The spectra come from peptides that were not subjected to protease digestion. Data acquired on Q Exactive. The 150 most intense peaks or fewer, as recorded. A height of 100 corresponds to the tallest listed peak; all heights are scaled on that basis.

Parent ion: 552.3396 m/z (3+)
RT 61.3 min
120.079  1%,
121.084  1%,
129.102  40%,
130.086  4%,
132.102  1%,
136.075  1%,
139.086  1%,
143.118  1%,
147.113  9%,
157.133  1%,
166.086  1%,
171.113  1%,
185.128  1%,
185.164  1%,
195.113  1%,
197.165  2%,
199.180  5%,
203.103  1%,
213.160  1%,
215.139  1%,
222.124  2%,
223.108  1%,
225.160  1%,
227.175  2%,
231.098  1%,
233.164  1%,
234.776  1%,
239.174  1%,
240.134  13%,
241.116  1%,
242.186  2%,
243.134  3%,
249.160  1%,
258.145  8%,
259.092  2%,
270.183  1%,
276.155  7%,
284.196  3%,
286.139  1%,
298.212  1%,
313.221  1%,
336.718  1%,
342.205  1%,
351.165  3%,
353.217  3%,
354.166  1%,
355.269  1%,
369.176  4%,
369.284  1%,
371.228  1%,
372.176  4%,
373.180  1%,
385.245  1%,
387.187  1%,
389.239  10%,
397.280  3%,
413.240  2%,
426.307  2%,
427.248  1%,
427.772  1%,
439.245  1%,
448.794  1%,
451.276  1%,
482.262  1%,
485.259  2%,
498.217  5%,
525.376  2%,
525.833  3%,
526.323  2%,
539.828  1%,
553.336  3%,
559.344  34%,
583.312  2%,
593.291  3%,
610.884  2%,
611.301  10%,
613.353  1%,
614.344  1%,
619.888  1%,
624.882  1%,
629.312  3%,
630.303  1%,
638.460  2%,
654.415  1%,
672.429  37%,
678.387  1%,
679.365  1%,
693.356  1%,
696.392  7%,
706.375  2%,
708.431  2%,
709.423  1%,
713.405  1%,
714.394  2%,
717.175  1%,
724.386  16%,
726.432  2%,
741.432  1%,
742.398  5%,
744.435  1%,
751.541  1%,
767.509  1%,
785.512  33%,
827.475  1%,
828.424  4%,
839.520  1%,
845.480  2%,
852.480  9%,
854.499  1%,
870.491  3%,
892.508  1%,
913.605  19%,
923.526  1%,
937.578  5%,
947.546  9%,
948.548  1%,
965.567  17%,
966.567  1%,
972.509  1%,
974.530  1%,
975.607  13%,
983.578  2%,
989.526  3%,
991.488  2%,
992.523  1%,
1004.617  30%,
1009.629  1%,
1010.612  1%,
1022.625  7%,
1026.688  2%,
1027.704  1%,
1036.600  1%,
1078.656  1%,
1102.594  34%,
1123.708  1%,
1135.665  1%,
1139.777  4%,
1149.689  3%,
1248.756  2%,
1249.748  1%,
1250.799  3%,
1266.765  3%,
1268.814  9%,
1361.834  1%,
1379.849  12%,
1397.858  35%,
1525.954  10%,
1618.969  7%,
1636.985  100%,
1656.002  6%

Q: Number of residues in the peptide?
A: Residue count: 14.

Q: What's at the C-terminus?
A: Lysine [K].

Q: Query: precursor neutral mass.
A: Taking the proton mass 1.00728 off the m/z and then multiplying by 3 gives 1653.997 Da.

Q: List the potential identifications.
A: EKEELLKLIAVLEK
Probability: 99%
Other contenders: nothing close

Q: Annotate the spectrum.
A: 147.113 [y1]; 276.155 [y2]; 389.239 [y3]; 559.344 [y5]; 672.429 [y6]; 336.718 [y6(2+)]; 785.512 [y7]; 913.605 [y8]; 1026.688 [y9]; 1139.777 [y10]; 1268.814 [y11]; 1397.858 [y12]; 1525.954 [y13]; 258.145 [b2]; 387.187 [b3]; 629.312 [b5]; 742.398 [b6]; 870.491 [b7]; 983.578 [b8]; 1266.765 [b11]; 1379.849 [b12]; 129.102 [y1-H2O]; 130.086 [y1-NH3]; 371.228 [y3-H2O]; 654.415 [y6-H2O]; 767.509 [y7-H2O]; 448.794 [y8-NH3(2+)]; 1250.799 [y11-H2O]; 240.134 [b2-H2O]; 241.116 [b2-NH3]; 369.176 [b3-H2O]; 498.217 [b4-H2O]; 611.301 [b5-H2O]; 724.386 [b6-H2O]; 852.480 [b7-H2O]; 965.567 [b8-H2O]; 1078.656 [b9-H2O]; 539.828 [b9-H2O(2+)]; 1149.689 [b10-H2O]; 1248.756 [b11-H2O]; 624.882 [b11-H2O(2+)]; 1361.834 [b12-H2O]; 143.118 [AV-CO internal]; 157.133 [IA-CO internal]; 171.113 [AV internal]; 185.128 [IA internal]; 185.164 [VL-CO internal]; 199.180 [LL-CO internal]; 213.160 [VL internal]; 215.139 [EL-CO internal]; 227.175 [LL internal]; 231.098 [EE-CO internal]; 242.186 [LK internal]; 243.134 [EL internal]; 259.092 [EE internal]; 284.196 [IAV internal]; 298.212 [LIA internal]; 354.166 [EEL-H2O internal]; 355.269 [LLK internal]; 372.176 [EEL internal]; 397.280 [LIAV internal]; 413.240 [AVLE internal]; 426.307 [KLIA internal]; 485.259 [EELL internal]; 373.180 [EEL internal 13C]; 966.567 [b8-H2O 13C]; 1249.748 [b11-H2O 13C]

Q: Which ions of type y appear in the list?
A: y1, y2, y3, y5, y6, y7, y8, y9, y10, y11, y12 and y13.

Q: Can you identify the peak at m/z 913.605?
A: m/z 913.605 is y8: the last 8 residues (KLIAVLEK), charge 1+.